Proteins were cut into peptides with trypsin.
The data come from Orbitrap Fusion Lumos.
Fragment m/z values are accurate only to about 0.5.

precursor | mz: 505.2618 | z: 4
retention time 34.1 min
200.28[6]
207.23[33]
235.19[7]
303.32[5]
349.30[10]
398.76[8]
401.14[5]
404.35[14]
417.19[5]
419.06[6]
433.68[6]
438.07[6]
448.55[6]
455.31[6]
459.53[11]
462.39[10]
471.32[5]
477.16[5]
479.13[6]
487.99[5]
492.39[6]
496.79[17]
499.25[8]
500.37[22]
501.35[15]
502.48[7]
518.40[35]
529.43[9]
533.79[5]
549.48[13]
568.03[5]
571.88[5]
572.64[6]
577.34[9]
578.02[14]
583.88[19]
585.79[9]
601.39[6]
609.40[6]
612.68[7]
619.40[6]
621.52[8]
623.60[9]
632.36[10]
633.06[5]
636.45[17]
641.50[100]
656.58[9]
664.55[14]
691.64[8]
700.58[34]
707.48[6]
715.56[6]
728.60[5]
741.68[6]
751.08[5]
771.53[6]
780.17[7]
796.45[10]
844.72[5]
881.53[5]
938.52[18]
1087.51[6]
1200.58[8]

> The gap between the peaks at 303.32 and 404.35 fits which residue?
They sit 101.03 apart, and that matches threonine (T) (residue mass 101.05).

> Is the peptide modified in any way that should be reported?
The answer is no.

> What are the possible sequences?
1. AKLEETQRTLNDTNTQR (99%)

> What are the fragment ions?
  303.32 y2
  404.35 y3
  518.40 y4
  619.40 y5
  200.28 b2
  529.43 b9++
  585.79 b10++
  700.58 b12++
  751.08 b13++
  1200.58 y10-H2O
  938.52 b8-H2O

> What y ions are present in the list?
y2, y3, y4 and y5.